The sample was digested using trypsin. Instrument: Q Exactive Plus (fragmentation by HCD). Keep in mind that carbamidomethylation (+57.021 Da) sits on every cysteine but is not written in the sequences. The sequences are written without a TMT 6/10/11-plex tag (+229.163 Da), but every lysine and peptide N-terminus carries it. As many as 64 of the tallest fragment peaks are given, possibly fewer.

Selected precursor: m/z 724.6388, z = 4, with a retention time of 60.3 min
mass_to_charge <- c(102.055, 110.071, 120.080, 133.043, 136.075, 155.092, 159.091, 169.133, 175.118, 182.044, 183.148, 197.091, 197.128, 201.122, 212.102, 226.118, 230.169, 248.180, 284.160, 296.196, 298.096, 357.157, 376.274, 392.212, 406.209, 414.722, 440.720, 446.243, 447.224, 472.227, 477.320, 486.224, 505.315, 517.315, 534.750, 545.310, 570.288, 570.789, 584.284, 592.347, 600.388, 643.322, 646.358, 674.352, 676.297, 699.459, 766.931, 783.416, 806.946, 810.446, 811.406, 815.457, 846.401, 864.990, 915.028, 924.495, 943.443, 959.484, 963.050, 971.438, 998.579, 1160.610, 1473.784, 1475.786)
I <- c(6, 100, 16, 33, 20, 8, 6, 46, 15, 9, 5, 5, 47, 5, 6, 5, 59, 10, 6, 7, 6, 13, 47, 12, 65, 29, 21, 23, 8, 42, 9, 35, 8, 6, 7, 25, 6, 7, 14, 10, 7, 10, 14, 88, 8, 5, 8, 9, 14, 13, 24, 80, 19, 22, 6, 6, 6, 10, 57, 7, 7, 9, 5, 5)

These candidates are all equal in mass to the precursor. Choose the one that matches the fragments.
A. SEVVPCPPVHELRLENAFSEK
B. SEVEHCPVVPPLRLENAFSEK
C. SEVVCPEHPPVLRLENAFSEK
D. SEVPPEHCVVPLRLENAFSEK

B

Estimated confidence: confident, 99%
Ion assignments: {"Imm-E": 102.055, "Imm-H": 110.071, "Imm-F": 120.080, "Imm-C(cam)": 133.043, "int. PV-28": 169.133, "int. PV": 197.128, "intact tag": 230.169, "int. PVV": 296.196, "int. HC": 298.096, "int. CPV": 357.157, "y1": 376.274, "b5(2+)": 406.209, "b2": 446.243, "b6(2+)": 486.224, "y2": 505.315, "a3": 517.315, "b7(2+)": 534.750, "b3": 545.310, "b8(2+)": 584.284, "y3": 592.347, "a4": 646.358, "b4": 674.352, "y11(2+)": 766.931, "a5": 783.416, "y12-17(2+)": 806.946, "y5": 810.446, "b5": 811.406, "y12(2+)": 815.457, "y13(2+)": 864.990, "y6": 924.495, "a6": 943.443, "y15(2+)": 963.050, "b6": 971.438}